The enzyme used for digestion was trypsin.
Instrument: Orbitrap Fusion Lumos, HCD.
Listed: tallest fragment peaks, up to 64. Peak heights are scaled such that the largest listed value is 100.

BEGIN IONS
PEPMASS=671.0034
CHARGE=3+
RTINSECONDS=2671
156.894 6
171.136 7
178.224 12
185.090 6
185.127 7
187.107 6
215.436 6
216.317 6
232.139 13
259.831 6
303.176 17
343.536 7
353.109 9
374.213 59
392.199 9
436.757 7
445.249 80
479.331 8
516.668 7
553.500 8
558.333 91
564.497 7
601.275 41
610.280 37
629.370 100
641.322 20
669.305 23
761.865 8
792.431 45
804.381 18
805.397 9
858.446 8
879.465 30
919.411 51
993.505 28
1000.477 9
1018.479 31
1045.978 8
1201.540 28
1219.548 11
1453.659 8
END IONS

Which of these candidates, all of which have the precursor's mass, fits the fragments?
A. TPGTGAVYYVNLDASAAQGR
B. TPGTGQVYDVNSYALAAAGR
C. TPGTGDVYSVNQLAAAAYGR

B, TPGTGQVYDVNSYALAAAGR.

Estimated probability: 99%
Peak identities: 185.127 [internal AL]; 232.139 [y2]; 303.176 [y3]; 374.213 [y4]; 445.249 [y5]; 558.333 [y6]; 629.370 [y7]; 641.322 [b7]; 792.431 [y8]; 804.381 [b8]; 879.465 [y9]; 919.411 [b9]; 993.505 [y10]; 1000.477 [b10-H2O]; 1018.479 [b10]; 1201.540 [b12-H2O]; 1219.548 [b12]; 1453.659 [b14]